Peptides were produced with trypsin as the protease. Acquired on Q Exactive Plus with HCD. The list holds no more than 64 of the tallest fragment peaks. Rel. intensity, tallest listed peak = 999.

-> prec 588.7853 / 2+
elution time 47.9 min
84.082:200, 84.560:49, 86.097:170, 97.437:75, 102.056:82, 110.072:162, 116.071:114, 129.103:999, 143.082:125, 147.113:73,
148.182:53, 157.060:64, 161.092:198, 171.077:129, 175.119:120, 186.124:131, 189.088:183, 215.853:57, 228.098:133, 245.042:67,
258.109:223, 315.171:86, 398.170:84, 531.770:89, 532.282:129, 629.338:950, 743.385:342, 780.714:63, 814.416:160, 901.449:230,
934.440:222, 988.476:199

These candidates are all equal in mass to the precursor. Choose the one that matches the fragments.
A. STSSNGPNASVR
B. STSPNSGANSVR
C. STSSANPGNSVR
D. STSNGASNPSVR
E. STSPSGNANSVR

Pick C, STSSANPGNSVR.

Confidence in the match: 99%
Fragment assignments: 161.092 [a2]; 171.077 [b2-H2O]; 175.119 [y1]; 189.088 [b2]; 258.109 [b3-H2O]; 315.171 [y6++]; 532.282 [y5]; 629.338 [y6]; 743.385 [y7]; 814.416 [y8]; 901.449 [y9]; 988.476 [y10]